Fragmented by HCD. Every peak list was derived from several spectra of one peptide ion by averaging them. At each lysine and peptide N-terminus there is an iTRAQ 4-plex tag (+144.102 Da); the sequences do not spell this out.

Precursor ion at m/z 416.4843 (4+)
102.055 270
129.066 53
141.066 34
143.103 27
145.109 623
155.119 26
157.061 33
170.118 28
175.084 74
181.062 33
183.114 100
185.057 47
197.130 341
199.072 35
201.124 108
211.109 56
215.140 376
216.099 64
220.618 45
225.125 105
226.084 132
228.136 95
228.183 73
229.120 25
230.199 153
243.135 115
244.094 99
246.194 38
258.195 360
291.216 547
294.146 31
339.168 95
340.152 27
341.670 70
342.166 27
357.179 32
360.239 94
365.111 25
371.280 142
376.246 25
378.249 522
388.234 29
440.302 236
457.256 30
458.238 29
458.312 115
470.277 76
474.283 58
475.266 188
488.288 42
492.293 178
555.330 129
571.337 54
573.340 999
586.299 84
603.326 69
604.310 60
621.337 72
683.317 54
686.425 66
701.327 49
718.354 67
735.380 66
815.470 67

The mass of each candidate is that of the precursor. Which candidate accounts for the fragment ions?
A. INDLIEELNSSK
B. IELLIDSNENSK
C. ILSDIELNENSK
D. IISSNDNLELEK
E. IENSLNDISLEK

C

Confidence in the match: firm, 99%
Fragment matches: y_1 (291.216); y_2 (378.249); y_3 (492.293); y_4 (621.337); y_5 (735.380); b_1 (258.195); b_2 (371.280); b_3 (458.312); b_4 (573.340); b_5 (686.425); b_6 (815.470); y_2-H2O (360.239); y_3-H2O (474.283); y_3-NH3 (475.266); y_4-H2O (603.326); y_4-NH3 (604.310); y_5-NH3 (718.354); b_3-H2O (440.302); b_4-H2O (555.330); a_1 (230.199); internal LS-H2O (183.114); internal LS (201.124); internal IE-CO (215.140); internal NE-CO (216.099); internal IE-H2O (225.125); internal NE-H2O (226.084); internal LN (228.136); internal DI (229.120); internal IE (243.135); internal NE (244.094); internal ELN-H2O (339.168); internal ELN (357.179); imm(E) (102.055); whole tag (145.109)